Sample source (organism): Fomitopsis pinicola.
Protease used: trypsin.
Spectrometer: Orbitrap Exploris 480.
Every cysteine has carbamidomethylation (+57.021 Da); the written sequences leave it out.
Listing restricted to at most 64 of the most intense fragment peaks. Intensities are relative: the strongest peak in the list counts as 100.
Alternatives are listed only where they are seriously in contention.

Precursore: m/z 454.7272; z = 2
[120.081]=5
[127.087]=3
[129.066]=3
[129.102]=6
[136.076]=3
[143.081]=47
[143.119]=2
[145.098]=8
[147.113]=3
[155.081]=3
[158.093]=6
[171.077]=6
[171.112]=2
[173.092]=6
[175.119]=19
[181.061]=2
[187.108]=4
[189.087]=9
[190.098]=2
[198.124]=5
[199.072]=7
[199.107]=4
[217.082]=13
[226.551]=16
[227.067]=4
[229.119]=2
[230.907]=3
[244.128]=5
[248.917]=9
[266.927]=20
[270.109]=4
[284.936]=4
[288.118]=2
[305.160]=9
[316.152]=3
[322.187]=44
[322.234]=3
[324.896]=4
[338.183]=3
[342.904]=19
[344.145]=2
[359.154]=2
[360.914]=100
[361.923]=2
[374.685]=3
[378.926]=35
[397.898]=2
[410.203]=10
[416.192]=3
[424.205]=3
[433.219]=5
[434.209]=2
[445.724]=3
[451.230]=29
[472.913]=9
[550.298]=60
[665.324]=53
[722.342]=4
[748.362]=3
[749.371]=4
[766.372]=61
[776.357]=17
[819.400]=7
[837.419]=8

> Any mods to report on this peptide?
None to report.

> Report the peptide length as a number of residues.
It contains 8 residues.

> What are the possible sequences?
AATDVEFR, almost certain, 99%

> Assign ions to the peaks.
120.081,F immonium
143.081,b2
145.098,int(AT-CO)
155.081,int(AT-H2O)
158.093,y1-NH3
173.092,int(AT)
175.119,y1
189.087,int(TD-CO)
199.072,int(TD-H2O)
217.082,int(TD)
229.119,int(VE)
244.128,b3
270.109,int(ATD-H2O)
288.118,int(ATD)
305.160,y2-NH3
316.152,int(TDV)
322.187,y2
344.145,int(DVE)
359.154,b4
374.685,y6-H2O²⁺
410.203,y7-H2O²⁺
433.219,y3-H2O
445.724,prec-H2O²⁺
451.230,y3
550.298,y4
665.324,y5
748.362,y6-H2O
766.372,y6
819.400,y7-H2O

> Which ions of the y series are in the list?
y1, y2, y3, y4, y5 and y6.

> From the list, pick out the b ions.
b2, b3 and b4.

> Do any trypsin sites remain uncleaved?
Missed sites: 0.